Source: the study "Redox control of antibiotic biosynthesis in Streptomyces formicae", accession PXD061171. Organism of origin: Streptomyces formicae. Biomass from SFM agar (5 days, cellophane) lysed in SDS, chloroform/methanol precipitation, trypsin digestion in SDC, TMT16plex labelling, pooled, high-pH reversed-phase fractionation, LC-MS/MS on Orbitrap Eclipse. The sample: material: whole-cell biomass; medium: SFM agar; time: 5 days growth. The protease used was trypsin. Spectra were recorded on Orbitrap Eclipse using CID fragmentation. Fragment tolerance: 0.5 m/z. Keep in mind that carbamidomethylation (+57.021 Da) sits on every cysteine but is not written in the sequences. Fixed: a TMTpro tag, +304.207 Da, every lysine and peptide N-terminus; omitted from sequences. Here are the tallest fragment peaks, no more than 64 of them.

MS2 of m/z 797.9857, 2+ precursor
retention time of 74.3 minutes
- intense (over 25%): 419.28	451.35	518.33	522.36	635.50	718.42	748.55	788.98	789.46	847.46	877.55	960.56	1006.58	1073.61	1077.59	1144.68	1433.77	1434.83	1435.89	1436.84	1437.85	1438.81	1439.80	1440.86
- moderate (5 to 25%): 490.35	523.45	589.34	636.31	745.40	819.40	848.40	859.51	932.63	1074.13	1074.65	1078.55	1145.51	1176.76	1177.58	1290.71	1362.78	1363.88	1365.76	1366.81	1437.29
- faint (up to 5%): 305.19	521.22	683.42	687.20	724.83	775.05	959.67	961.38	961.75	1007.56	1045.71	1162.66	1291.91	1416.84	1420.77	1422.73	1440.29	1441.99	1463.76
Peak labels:
- 419.28: b(1)
- 451.35: y(1)
- 490.35: a(2)
- 518.33: b(2)
- 522.36: y(2)
- 523.45: y(2)+i
- 589.34: b(3)
- 635.50: y(3)
- 636.31: y(3)+i
- 718.42: b(4)
- 748.55: y(4)
- 789.46: prec-H2O^2
- 819.40: a(5)
- 847.46: b(5)
- 848.40: b(5)+i
- 859.51: y(5)-H2O
- 877.55: y(5)
- 932.63: a(6)
- 960.56: b(6)
- 961.38: b(6)+i
- 1006.58: y(6)
- 1007.56: y(6)+i
- 1045.71: a(7)
- 1073.61: b(7)
- 1077.59: y(7)
- 1078.55: y(7)+i
- 1144.68: b(8)
- 1145.51: b(8)+i
- 1176.76: y(8)
- 1177.58: y(8)+i
Proposed peptides: {"NVAEEIIAK": 0.99}
Monoisotopic mass: 1593.9587 Da
Share of listed intensity explained: 63%
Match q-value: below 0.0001
Protein's organism: Streptomyces formicae
Measured neutral mass: 1593.957 Da
Residues whose order the peaks leave open: none